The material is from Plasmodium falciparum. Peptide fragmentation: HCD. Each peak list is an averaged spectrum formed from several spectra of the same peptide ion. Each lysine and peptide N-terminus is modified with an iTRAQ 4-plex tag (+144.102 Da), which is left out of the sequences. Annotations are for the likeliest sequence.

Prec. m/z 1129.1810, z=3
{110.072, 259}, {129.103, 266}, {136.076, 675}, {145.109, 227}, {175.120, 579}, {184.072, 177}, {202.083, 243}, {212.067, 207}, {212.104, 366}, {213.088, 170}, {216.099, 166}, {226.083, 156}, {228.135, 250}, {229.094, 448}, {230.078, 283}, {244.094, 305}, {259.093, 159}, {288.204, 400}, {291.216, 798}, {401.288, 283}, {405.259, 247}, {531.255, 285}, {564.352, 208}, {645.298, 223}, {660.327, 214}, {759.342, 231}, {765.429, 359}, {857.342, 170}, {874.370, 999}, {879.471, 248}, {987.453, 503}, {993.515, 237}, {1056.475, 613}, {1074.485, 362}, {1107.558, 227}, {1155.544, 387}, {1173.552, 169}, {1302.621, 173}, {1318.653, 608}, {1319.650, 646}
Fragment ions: y1 +R = 175.120; y2 +L = 288.204; y3 +I = 401.288; y4 +Y = 564.352; y6 +SN = 765.429; y7 +N = 879.471; y8 +N = 993.515; y9 +N = 1107.558; y11 +PN = 1318.653; b3 +EEQ = 531.255; b4 +N = 645.298; b5 +N = 759.342; b6 +D = 874.370; b7 +L = 987.453; b8 +S = 1074.485; b9 +V = 1173.552; b6-NH3 = 857.342; b8-H2O = 1056.475; b9-H2O = 1155.544; b10-H2O = 1302.621; internal-SN-H2O = 184.072; internal-SN = 202.083; internal-NP = 212.104; internal-NE-CO = 216.099; internal-NE-H2O = 226.083; internal-NN = 229.094; internal-ND = 230.078; internal-NE = 244.094; internal-EE = 259.093; imm(Y) = 136.076; cleaved tag = 145.109; y11 isotope = 1319.650
Call: EEQNNDLSVFSSNEESNPNNNNSNYILR
Confidence in the match: 0.99
Modifications: only the fixed ones
Elemental formula: C136[13C]3H213N42[15N]O56
Explained intensity: 82%